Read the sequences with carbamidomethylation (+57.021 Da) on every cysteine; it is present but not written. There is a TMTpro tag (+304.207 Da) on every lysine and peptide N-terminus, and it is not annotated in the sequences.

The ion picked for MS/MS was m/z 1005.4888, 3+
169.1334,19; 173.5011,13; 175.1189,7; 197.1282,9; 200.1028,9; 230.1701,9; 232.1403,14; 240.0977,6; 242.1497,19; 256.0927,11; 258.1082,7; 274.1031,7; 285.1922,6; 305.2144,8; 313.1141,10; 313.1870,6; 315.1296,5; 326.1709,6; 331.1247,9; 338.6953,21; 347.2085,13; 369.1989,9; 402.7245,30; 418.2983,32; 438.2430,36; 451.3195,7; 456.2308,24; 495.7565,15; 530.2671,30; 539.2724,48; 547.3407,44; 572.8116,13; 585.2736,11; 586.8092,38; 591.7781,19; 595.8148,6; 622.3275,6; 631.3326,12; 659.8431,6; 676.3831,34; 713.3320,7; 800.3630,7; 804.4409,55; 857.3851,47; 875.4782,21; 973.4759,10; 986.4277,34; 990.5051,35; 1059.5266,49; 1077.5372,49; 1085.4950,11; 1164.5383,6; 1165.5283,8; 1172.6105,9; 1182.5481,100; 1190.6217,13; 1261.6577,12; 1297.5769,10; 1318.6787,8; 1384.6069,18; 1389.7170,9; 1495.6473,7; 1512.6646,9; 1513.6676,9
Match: LEEQADSIAGAIQSDPVEGSQESHGR, secure
Elemental formula: C118[13C]7H201N35[15N]2O49; Monoisotopic mass: 3013.4549 Da; Bonds covered: 25 of 25; Source protein: Receptor-type tyrosine-protein phosphatase N2 (Ptprn2, Q63475)
Marked peaks: 175.1189 -> y1 | 232.1403 -> y2 | 369.1989 -> y3 | 456.2308 -> y4 | 585.2736 -> y5 | 713.3320 -> y6 | 800.3630 -> y7 | 857.3851 -> y8 | 986.4277 -> y9 | 1085.4950 -> y10 | 1182.5481 -> y11 | 591.7781 -> y11²⁺ | 1297.5769 -> y12 | 1384.6069 -> y13 | 1512.6646 -> y14 | 418.2983 -> b1 | 547.3407 -> b2 | 676.3831 -> b3 | 804.4409 -> b4 | 875.4782 -> b5 | 990.5051 -> b6 | 1077.5372 -> b7 | 1190.6217 -> b8 | 1261.6577 -> b9 | 1318.6787 -> b10 | 1389.7170 -> b11 | 1164.5383 -> y11-H2O | 1165.5283 -> y11-NH3 | 1495.6473 -> y14-NH3 | 973.4759 -> b6-NH3 | 1059.5266 -> b7-H2O | 1172.6105 -> b8-H2O | 169.1334 -> int(PV-CO) | 197.1282 -> int(PV) | 200.1028 -> int(QA) | 240.0977 -> int(EQ-H2O) | 242.1497 -> int(IQ) | 256.0927 -> int(ADS-H2O) | 258.1082 -> int(EQ) | 274.1031 -> int(ADS) | 313.1141 -> int(QSD-H2O) | 313.1870 -> int(AIQ) | 315.1296 -> int(QAD) | 326.1709 -> int(PVE) | 331.1247 -> int(QSD) | 305.2144 -> cleaved tag | 1513.6676 -> y14 iso1

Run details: The sample material stems from Rattus norvegicus. Experimental condition: material: whole brain. The protein sample was treated with trypsin for digestion. Run on Orbitrap Fusion, fragmented with HCD.